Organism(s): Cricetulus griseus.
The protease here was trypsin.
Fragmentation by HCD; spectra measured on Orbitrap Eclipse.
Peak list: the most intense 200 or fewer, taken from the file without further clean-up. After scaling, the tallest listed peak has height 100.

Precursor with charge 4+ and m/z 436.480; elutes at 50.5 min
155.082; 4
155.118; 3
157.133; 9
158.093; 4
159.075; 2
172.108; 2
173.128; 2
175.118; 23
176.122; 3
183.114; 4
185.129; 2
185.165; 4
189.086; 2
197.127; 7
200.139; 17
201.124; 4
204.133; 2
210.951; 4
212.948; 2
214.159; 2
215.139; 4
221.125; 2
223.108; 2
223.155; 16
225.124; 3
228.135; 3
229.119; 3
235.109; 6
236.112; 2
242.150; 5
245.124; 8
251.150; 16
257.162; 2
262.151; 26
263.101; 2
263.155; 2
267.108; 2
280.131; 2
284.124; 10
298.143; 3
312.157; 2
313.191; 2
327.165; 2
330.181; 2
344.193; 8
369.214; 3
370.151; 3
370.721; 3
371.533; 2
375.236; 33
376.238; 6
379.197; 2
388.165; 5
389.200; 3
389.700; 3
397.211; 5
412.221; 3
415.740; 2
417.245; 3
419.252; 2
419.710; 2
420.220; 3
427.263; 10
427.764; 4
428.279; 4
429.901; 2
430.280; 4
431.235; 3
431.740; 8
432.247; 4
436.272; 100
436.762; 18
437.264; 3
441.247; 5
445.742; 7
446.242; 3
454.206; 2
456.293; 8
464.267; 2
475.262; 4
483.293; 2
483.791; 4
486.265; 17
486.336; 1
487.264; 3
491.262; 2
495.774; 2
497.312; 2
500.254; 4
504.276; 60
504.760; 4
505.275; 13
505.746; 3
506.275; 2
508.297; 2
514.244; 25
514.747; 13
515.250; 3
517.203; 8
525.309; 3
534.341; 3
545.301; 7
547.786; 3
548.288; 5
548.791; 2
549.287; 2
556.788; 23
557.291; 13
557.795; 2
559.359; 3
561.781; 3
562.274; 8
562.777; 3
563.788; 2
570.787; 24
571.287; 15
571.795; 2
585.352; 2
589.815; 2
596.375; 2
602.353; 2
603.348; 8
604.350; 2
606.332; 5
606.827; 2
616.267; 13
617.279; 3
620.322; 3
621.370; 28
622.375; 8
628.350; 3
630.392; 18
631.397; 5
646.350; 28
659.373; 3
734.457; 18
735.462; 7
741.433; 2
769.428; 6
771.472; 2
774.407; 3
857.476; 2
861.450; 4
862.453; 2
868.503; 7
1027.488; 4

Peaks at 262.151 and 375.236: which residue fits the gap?
The difference is 113.085, which corresponds to leucine or isoleucine (L/I), residue mass 113.084.

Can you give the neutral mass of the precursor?
1741.891 Da, the result of (m/z minus 1.00728) times 4.

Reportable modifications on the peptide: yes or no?
No modification to report.

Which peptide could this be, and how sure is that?
YSHEVKPGEIVEISR (0.99)

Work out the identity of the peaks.
y1-NH3 at 158.093 | y1 at 175.118 | y1 iso1 at 176.122 | a2 at 223.108 | y2-NH3 at 245.124 | y2 at 262.151 | y2 iso1 at 263.155 | internal PGE at 284.124 | b3-H2O at 370.151 | y3 at 375.236 | y3 iso1 at 376.238 | b3 at 388.165 | internal KPGE at 412.221 | y4-H2O at 486.265 | y4-H2O iso1 at 487.264 | y4 at 504.276 | y4 iso1 at 505.275 | y4 iso2 at 506.275 | b9++ at 514.244 | b9++ iso1 at 514.747 | b9++ iso2 at 515.250 | b4 at 517.203 | b10-H2O++ at 561.781 | b10-NH3++ at 562.274 | b10-NH3++ iso1 at 562.777 | b10++ at 570.787 | b10++ iso1 at 571.287 | y5 at 603.348 | y5 iso1 at 604.350 | b5 at 616.267 | b11++ at 620.322 | b9 at 1027.488

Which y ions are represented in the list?
y1, y2, y3, y4 and y5.

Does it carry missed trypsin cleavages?
Zero.

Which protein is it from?
Amidophosphoribosyltransferase (Ppat, A0A061IN58), residues 246 to 260.

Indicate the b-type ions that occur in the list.
b3, b4, b5, b9, b10 and b11.